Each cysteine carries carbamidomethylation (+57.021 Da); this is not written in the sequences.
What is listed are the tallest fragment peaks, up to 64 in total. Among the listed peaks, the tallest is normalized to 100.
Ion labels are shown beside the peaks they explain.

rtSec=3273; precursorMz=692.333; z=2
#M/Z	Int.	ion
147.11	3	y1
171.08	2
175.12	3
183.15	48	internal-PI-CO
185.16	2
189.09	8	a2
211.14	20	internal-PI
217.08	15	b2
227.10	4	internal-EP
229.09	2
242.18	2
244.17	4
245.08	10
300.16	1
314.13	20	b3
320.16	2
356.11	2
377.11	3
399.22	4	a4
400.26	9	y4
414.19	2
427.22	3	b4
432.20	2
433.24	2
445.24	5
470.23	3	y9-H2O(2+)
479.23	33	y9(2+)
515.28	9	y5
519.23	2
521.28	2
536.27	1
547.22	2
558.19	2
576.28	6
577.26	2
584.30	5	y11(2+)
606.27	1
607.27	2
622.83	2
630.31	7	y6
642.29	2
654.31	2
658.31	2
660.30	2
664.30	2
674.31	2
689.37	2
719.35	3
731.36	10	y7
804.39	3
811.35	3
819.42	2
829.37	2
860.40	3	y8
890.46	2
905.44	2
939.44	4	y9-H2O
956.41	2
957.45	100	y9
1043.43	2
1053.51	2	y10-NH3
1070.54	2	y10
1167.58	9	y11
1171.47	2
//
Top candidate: SEPIPETN[+0.9840]DGPVK, probability 99%
Mods: deamidation on N8; Chemical formula: C59H94N14O24; Calculated monoisotopic mass: 1382.6565 Da; Backbone bonds with an ion: 9 of 12; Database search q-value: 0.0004; Precursor neutral mass: 1382.651 Da; Order not shown by the fragments: S1-E2, G10-V12

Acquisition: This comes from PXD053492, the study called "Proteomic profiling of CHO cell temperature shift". The sample was sourced from Cricetulus griseus. Proteins were cut into peptides with trypsin. The instrument in this experiment was Orbitrap Eclipse; ions were fragmented by HCD.